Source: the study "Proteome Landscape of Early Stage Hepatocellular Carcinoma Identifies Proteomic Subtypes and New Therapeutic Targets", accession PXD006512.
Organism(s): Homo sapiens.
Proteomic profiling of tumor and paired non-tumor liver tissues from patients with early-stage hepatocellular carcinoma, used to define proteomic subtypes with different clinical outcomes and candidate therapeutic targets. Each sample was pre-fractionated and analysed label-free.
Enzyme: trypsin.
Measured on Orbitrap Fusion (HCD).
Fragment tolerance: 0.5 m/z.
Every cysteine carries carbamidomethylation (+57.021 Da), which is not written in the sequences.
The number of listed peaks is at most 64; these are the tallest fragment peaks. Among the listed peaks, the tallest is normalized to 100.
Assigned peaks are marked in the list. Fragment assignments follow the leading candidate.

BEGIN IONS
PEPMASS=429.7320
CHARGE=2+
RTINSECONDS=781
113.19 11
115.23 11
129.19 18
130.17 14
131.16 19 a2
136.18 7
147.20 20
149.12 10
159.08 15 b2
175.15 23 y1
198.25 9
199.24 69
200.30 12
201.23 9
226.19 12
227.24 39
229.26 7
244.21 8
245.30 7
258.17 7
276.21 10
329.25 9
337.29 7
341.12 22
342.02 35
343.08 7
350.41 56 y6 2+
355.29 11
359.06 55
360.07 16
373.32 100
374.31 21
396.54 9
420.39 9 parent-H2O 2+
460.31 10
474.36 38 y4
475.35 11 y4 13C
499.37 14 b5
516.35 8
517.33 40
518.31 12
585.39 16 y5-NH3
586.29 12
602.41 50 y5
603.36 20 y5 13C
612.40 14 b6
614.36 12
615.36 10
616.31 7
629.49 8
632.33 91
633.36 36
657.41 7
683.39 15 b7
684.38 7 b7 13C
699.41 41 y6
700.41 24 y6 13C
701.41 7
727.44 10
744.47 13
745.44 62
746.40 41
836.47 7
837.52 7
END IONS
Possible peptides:
- GTPQDLAR with an M+1 precursor | 0.35
- PEDLEKK | 0.20
- EPDLEKK | 0.15
Observed mass: 857.449 Da (M+1 peak)